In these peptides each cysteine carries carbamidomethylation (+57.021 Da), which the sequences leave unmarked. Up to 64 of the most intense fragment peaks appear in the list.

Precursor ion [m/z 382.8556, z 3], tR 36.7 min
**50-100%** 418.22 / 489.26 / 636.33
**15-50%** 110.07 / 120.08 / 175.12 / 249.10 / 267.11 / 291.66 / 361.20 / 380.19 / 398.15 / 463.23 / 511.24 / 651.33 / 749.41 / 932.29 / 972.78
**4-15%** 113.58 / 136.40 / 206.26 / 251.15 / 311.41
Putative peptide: MEHLFAGWR, probability 0.99
Modified residues: none
Formula: C53H75N15O12S
Error: +0.8 ppm
Intensity explained: 81%
Cleavages seen: 6 of 8
Protein match: AP-4-A phosphorylase (FEAC_02630, A0A0D8FXM1)
Protein positions: 1-9
Observed mass: 1145.545 Da
Fragment ions: 175.12 -> y1, 361.20 -> y2, 418.22 -> y3, 489.26 -> y4, 636.33 -> y5, 749.41 -> y6, 398.15 -> b3, 511.24 -> b4, 249.10 -> internal EH-H2O, 251.15 -> internal HL, 267.11 -> internal EH, 380.19 -> internal EHL, 110.07 -> imm(H), 120.08 -> imm(F)

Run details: Source organism: Ferrimicrobium acidiphilum DSM 19497. Conditions of this sample: strain: DSM 19497; material: cells. Enzymatic digestion was performed using trypsin. The fragmentation method was HCD, and the measurements were made on Orbitrap Fusion.